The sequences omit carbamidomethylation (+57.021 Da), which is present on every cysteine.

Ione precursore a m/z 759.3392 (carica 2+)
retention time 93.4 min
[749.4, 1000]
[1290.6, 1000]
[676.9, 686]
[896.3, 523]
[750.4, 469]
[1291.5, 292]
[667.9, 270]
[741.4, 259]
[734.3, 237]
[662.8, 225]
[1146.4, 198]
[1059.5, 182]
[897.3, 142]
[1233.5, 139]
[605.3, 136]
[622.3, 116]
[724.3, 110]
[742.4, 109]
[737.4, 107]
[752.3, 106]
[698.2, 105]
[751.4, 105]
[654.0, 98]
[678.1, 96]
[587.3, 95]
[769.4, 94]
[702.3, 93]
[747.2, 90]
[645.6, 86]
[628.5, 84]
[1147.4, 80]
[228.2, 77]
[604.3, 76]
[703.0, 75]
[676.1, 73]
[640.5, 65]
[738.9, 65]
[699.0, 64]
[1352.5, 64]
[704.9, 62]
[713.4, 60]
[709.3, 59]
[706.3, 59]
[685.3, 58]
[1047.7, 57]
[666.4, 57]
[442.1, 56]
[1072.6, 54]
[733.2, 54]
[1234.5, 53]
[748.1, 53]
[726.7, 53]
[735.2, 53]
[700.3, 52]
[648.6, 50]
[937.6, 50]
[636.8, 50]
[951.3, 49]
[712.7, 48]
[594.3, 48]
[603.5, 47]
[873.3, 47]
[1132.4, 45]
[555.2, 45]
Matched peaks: y6 (749.4) | y7 +F (896.3) | y8 +Y (1059.5) | y9 +S (1146.4) | y10 +S (1233.5) | y11 +G (1290.6) | y11++ (645.6) | y12++ +I (702.3) | b2 +NI (228.2) | b6 (622.3) | b7 +F (769.4) | b10 +PEH (1132.4) | b12 +GY (1352.5) | b12++ (676.9) | y11-H2O++ (636.8) | b5-NH3 (442.1) | b6-H2O (604.3) | b6-NH3 (605.3) | b7-NH3 (752.3) | a6 (594.3) | y7 13C (897.3) | y9 13C (1147.4) | y10 13C (1234.5) | y11 13C (1291.5)
Candidate sequences:
  NIGSSYFPEHGYF, 0.99
PTMs: none
Monoisotopic mass: 1516.6623 Da
Intensity explained: 58%
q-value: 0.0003
Measured neutral mass: 1516.664 Da
Specificity: one end was not made by the enzyme

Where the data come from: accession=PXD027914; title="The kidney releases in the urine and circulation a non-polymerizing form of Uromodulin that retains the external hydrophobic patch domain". The specimen is from Homo sapiens. Protease used: chymotrypsin. Frag. method: CID. MS2 resolution: low (0.5 m/z tolerance).